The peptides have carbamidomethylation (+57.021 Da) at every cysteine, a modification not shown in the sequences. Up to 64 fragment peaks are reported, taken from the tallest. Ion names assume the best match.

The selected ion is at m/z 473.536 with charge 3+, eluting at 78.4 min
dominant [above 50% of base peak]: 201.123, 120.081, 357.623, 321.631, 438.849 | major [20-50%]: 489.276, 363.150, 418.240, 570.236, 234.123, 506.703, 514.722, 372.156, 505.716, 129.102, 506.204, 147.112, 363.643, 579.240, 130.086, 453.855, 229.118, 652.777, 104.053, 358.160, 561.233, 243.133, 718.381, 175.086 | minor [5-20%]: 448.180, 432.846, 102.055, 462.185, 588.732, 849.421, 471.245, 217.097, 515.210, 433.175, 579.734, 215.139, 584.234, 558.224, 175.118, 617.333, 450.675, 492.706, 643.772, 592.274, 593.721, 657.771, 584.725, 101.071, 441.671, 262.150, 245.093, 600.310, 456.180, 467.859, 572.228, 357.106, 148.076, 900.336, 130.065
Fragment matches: 147.112 y1 +K, 592.274 y5, 514.722 y9++, 579.240 y10++ +E, 652.777 y11++ +F, 448.180 b4, 129.102 y1-H2O, 130.086 y1-NH3, 505.716 y9-H2O++, 506.204 y9-NH3++, 570.236 y10-H2O++, 643.772 y11-H2O++, 245.093 b2-NH3, 234.123 a2, 467.859 prec-NH3+++, 101.071 imm Q, 102.055 imm E, 104.053 imm M, 120.081 imm F
Potential peptides:
1. NFEGLDLGQMEK + a calcium ion in place of two protons (+37.947 Da) (site open)	90%

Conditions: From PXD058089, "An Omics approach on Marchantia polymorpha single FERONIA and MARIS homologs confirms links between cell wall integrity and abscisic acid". Species sampled: Marchantia polymorpha. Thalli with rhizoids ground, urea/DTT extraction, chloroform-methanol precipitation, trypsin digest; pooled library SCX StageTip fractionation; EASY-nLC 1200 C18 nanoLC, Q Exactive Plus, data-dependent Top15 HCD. Experimental condition: run type: fraction series; material: thallus with rhizoids; pooled conditions: Tak-1, Tak-2, Mpfer-1, Mpmri-1; extract: strong cation exchange fractionation; fraction: SCX fraction 5. The proteins underwent trypsin digestion. The spectra come from Q Exactive Plus, and fragmentation was by HCD.